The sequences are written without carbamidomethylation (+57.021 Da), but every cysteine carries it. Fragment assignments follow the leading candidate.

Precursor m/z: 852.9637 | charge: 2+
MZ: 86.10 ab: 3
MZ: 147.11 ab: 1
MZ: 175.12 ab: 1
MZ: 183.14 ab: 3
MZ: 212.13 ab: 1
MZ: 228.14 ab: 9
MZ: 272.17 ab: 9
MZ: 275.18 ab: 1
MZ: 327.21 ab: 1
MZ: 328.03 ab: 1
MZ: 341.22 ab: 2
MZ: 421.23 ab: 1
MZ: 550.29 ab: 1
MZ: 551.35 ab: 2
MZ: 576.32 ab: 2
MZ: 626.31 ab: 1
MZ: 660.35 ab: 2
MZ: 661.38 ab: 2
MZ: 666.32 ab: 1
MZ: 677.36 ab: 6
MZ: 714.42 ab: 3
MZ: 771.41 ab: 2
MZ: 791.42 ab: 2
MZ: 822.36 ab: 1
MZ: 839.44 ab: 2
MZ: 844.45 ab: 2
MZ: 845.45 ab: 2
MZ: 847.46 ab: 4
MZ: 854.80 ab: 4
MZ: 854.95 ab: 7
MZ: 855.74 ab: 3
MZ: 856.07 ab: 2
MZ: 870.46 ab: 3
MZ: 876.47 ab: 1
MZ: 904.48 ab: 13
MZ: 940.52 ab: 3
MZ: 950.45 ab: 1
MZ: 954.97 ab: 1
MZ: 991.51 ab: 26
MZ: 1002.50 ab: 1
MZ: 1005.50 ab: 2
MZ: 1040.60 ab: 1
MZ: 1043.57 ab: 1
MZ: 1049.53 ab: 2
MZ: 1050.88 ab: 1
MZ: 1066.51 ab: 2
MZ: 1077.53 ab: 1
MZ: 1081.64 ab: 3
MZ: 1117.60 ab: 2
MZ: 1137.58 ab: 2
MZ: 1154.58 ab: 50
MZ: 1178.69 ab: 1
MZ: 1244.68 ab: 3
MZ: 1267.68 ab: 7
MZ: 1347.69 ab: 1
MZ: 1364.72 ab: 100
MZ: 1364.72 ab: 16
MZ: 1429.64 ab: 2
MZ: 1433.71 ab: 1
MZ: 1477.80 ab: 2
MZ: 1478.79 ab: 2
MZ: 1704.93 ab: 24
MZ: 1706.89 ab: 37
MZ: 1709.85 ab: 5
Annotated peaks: 86.10 (imm L/I), 175.12 (y1), 228.14 (b2), 341.22 (b3), 551.35 (b5), 576.32 (y5), 677.36 (y6), 714.42 (b6), 844.45 (parent-NH3++), 847.46 (y8), 904.48 (y9), 991.51 (y10), 1154.58 (y11), 1267.68 (y12), 1347.69 (y13-NH3), 1364.72 (y13), 1477.80 (y14), 1704.93 (parent)
Possible sequences: {"LNIPIYSGGLTSSQVR": "uncertain, 50%", "LNIPLYSGGLTSSQVR": "uncertain, 50%"}
The I/L forms fit the peaks equally well.
Observed mass: 1703.913 Da

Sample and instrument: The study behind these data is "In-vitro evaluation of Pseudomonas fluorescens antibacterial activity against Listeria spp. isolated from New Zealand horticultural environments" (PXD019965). The biological source of the sample is Pseudomonas fluorescens. Sample details: material: cells; medium: BHI broth; time: 24 h growth; extract: whole-cell lysate, tryptic digest. The sample was digested using trypsin. The instrument in this experiment was TripleTOF 6600.